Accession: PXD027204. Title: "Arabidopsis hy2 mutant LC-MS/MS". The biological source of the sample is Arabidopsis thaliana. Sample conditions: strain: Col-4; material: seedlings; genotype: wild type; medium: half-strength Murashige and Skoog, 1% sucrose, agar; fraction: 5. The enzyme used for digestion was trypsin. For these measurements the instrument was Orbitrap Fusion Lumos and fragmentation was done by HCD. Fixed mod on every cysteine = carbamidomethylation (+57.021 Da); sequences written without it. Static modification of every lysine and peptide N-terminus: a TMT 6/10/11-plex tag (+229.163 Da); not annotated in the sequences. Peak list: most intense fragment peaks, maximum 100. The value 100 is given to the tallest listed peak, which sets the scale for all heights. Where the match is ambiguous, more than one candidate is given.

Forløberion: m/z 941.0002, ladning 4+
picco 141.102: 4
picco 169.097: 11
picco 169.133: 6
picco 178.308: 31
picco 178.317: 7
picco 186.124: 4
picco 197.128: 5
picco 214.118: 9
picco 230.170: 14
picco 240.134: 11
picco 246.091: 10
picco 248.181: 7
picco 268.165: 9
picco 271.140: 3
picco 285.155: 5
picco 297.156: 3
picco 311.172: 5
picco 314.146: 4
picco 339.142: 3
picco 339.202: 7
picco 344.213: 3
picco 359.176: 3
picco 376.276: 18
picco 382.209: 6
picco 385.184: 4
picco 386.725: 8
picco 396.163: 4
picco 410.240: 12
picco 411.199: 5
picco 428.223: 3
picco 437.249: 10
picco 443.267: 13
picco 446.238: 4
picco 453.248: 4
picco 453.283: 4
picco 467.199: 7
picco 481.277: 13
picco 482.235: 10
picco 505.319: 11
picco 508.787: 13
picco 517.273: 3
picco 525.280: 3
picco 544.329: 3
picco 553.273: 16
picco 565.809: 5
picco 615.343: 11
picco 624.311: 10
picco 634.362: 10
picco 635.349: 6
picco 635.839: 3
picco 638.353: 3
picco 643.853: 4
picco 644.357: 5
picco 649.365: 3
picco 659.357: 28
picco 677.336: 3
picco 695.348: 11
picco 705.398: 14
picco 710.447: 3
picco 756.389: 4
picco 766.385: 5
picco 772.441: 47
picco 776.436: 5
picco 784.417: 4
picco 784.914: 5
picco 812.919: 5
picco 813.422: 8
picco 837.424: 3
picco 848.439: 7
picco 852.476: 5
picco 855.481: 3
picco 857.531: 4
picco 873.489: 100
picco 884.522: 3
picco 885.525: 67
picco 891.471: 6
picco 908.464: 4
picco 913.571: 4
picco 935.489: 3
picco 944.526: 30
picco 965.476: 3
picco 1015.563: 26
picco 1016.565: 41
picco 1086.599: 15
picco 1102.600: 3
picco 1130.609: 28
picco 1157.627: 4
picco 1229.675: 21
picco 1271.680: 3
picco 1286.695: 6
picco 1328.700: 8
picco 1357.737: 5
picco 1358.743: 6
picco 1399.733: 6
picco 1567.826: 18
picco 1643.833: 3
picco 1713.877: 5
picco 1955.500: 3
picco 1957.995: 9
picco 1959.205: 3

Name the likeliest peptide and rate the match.
NVTDLIMNVGAGGGGGAPVAAAAPAAGGGAAAAPAAEEK [99%]

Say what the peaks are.
141.102 is int(AP-CO), 169.097 is int(AP), 169.133 is int(PV-CO), 186.124 is int(NV-CO), 197.128 is int(PV), 214.118 is int(NV), 230.170 is cleaved tag, 240.134 is int(AAP), 246.091 is int(MN), 268.165 is int(APV), 271.140 is int(NVG), 285.155 is int(VGAG), 297.156 is int(PAAG), 311.172 is int(AAAP), 339.202 is int(APVA), 344.213 is b1, 359.176 is int(IMN), 376.276 is y1, 410.240 is int(PVAAA), 411.199 is int(PAAGGG), 437.249 is y6²⁺, 481.277 is int(PVAAAA), 505.319 is y2, 544.329 is b3, 634.362 is y3, 659.357 is b4, 705.398 is y4, 772.441 is b5, 776.436 is y5, 784.417 is y16²⁺, 784.914 is y16²⁺ iso1, 855.481 is y6-H2O, 857.531 is a6, 873.489 is y6, 885.525 is b6, 944.526 is y7, 1015.563 is y8, 1016.565 is b7, 1086.599 is y9, 1130.609 is b8, 1157.627 is y10, 1229.675 is b9, 1271.680 is y12, 1286.695 is b10, 1328.700 is y13, 1357.737 is b11, 1358.743 is b11 iso1, 1399.733 is y14, 1567.826 is y16, 1713.877 is b17

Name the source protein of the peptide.
Large ribosomal subunit protein P1w (RPP1A, Q8LCW9), residues 55 to 93.